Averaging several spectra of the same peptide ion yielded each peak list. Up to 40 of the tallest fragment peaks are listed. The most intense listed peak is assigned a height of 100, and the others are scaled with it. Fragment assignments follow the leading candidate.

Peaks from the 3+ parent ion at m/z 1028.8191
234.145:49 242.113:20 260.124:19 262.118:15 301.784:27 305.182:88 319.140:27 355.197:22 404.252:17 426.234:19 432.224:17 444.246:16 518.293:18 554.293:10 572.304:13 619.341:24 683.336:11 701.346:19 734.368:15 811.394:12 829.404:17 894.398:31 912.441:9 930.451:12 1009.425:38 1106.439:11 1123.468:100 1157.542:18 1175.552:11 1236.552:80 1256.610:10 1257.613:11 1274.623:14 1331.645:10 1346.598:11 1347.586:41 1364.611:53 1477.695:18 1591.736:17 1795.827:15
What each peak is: 242.113 b3-18; 260.124 b3; 319.140 int. GFN; 355.197 b4-18; 426.234 b5-18; 432.224 int. GFNI; 444.246 b5; 554.293 b6-18; 572.304 b6; 683.336 b7-18; 701.346 b7; 811.394 b9-18; 829.404 b9; 912.441 b10-18; 930.451 b10; 1157.542 b13-18; 1175.552 b13; 1256.610 b14-18; 1257.613 b14-18+i; 1274.623 b14; 1331.645 b15
Rank 1: TASLAQEGATSSAVGFNIQLNDC(+57.02)DTTVADK 90%
PTMs: carbamidomethylation on C23 | Intensity explained: 32% | Bonds covered: 9 of 29

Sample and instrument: Sample: Escherichia coli. Precursors were fragmented using HCD.